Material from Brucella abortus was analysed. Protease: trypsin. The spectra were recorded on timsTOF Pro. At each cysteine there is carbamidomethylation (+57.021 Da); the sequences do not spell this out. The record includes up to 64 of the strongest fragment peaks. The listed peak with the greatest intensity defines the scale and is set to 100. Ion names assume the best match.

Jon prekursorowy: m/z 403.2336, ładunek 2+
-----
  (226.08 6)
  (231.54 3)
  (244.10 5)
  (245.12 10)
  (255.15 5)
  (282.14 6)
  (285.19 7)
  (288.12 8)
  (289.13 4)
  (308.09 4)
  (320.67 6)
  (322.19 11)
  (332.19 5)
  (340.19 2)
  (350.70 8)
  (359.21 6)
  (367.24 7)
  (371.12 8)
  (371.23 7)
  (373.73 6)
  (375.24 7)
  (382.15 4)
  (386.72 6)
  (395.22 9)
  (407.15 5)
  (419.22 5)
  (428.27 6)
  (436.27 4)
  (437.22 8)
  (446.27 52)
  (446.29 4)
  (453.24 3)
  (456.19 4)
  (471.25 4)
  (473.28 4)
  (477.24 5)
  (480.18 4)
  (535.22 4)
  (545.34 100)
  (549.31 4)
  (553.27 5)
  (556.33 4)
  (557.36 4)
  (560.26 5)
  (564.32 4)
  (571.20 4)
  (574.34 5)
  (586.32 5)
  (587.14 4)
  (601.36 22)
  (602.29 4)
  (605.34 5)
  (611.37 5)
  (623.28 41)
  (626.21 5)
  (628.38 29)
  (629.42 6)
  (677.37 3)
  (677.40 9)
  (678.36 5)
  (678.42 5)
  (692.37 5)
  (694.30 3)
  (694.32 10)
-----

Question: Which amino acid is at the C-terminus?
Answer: R = arginine.

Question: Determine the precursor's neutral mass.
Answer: 804.453 Da, which is the difference m/z − 1.00728 multiplied by 2.

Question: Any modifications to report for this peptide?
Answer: Yes, namely oxidation on M2.

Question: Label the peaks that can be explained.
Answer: 375.24 y3+, 446.27 y4+, 545.34 y5+, 692.37 y6+, 245.12 y2-NH3+, 428.27 y4-H2O+, 628.38 y6-CH4SO+, 367.24 b4-CH4SO+, 371.23 parent-CH4SO++

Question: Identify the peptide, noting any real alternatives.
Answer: LM[Oxidation]VALSR
How sure: 98%

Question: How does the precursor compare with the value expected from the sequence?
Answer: The error is -0.1 ppm, given a calculated m/z of 403.2337.

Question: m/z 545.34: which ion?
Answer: The m/z 545.34 peak is y5+, meaning the last 5 residues (VALSR), charge 1+.

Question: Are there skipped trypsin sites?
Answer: No, none.

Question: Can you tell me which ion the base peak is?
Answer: Assignment for m/z 545.34: y5+, i.e. the last 5 residues (VALSR), charge 1+.